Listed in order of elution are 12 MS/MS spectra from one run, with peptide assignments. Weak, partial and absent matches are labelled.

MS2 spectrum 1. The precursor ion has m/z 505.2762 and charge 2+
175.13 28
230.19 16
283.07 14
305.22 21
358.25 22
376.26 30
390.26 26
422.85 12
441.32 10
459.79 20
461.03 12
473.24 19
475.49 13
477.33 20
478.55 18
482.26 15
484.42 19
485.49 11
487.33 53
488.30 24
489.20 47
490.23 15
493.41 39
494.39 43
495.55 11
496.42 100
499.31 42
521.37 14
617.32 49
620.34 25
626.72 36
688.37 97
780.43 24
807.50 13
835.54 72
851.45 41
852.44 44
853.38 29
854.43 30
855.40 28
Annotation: 175.13: y1 | 305.22: y2-NH3 | 376.26: y3-NH3 | 489.20: b3 | 490.23: b3 13C | 496.42: precursor-H2O²⁺ | 521.37: y4 | 617.32: b4 | 688.37: b5 | 835.54: b6
Proposed peptide: [TMT6plex]-MAGQAFR (toss-up)

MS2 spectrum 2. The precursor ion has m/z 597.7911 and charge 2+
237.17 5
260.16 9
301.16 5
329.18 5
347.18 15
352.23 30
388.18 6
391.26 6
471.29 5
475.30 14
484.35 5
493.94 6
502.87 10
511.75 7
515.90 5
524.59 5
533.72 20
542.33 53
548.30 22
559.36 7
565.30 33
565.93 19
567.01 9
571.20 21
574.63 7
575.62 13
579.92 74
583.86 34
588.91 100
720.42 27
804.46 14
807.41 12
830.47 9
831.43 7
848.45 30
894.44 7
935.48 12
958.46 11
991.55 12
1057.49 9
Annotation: none
Proposed peptide: no confident match

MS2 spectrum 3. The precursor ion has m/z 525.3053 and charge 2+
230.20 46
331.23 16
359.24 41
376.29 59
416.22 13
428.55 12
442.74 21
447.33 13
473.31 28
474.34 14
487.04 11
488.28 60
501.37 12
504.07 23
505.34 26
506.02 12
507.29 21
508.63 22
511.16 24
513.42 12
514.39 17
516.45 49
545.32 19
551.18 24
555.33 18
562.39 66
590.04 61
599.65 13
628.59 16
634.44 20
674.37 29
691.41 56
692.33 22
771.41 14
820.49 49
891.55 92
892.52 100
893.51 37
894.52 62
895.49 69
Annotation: none
Proposed peptide: unidentified

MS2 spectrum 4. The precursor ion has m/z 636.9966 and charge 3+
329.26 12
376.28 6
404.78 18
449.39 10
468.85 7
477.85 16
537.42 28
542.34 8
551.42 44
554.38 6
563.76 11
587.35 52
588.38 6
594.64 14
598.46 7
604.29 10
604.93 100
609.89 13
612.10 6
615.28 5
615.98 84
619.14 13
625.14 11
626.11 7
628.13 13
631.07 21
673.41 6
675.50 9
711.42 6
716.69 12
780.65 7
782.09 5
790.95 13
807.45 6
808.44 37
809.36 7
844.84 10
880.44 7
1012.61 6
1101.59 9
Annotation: none
Proposed peptide: unidentified

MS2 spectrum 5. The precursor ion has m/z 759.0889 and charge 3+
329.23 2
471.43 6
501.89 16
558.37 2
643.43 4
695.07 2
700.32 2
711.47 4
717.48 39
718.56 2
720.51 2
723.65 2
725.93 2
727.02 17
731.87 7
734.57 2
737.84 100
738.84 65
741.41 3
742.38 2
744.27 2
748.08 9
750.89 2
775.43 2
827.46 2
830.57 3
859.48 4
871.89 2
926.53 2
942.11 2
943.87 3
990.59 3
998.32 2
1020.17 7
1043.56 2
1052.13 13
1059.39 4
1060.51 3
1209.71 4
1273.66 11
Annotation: none
Proposed peptide: unassigned

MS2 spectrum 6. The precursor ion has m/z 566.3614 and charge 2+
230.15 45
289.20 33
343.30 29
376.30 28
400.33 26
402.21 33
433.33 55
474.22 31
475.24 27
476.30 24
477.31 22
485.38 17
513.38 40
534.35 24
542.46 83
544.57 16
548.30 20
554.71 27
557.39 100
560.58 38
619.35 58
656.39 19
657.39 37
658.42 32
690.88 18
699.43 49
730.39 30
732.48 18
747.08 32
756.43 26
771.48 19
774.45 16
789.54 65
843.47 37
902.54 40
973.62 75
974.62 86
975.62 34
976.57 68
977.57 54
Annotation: 343.30: b1 | 376.30: y1 | 400.33: b2 | 433.33: y2 | 485.38: a3 | 513.38: b3 | 557.39: precursor-H2O²⁺ | 619.35: y4 | 699.43: b5 | 732.48: y5 | 756.43: b6 | 771.48: y6-H2O | 789.54: y6
Proposed peptide: [TMT6plex]-LGLGEGK[TMT6plex] (likely)

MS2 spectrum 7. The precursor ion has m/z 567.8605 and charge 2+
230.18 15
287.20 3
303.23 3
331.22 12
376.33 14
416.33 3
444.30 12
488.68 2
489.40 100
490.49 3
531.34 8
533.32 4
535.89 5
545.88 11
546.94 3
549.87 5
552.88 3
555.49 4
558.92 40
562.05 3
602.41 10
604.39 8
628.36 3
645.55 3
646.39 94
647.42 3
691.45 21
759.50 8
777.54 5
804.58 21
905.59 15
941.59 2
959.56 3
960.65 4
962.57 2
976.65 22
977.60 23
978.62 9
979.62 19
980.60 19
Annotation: none
Proposed peptide: no peptide assigned

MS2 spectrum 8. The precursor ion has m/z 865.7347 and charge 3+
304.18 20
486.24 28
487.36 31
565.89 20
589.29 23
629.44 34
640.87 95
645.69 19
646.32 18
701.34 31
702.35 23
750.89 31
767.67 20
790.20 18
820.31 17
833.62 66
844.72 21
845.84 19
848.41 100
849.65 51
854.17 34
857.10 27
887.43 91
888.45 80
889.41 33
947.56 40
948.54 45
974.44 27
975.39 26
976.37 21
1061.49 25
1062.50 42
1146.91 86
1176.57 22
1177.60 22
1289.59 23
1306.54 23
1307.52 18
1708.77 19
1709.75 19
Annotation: none
Proposed peptide: no confident match

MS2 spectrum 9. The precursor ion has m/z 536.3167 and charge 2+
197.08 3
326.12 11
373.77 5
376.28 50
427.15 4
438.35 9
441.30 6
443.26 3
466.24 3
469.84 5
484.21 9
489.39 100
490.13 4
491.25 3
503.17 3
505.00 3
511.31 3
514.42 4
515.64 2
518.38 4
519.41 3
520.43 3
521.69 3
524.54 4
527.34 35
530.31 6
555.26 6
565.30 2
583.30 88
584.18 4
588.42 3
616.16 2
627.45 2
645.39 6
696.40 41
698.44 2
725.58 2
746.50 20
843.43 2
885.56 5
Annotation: none
Proposed peptide: no reliable match

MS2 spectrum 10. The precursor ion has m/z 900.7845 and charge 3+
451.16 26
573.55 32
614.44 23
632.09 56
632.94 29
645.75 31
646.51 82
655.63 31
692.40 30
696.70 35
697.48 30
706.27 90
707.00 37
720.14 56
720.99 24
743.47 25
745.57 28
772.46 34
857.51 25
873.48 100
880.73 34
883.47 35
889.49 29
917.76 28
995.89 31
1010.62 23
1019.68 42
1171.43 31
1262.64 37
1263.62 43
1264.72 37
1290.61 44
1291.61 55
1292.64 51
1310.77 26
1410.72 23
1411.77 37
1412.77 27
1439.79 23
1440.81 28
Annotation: none
Proposed peptide: no peptide assigned

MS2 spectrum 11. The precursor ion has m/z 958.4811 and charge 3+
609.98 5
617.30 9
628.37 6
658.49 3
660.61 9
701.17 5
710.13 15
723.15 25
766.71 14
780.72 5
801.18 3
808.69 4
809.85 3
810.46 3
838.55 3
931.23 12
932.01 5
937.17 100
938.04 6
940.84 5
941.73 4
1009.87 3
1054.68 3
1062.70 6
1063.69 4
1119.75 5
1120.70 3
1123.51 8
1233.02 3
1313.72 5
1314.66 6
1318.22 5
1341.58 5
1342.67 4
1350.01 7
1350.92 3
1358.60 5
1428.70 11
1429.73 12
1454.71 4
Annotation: none
Proposed peptide: no reliable match

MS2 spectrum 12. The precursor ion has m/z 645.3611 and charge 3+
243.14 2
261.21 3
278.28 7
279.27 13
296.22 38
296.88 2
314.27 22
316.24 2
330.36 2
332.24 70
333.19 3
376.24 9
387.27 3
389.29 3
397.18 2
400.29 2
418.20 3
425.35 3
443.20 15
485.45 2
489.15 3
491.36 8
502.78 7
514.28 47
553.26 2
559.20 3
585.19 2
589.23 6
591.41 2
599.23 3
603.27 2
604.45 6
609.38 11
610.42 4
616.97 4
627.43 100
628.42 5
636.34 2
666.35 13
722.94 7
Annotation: none
Proposed peptide: none found

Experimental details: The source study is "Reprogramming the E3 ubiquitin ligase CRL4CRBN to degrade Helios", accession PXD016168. The analysed material came from Homo sapiens. The sample: run type: fraction series; strain: Jurkat; material: cells; health: T-cell acute lymphoblastic leukemia cell line; time: 4 hours; tmt channels: vehicle (DMSO) x3, ALV1 1 µM, ALV2 1 µM; fraction: 9. Digestion was done with trypsin. Recorded with CID fragmentation (instrument: Orbitrap Fusion Lumos). MS2 resolution: low (0.5 m/z tolerance).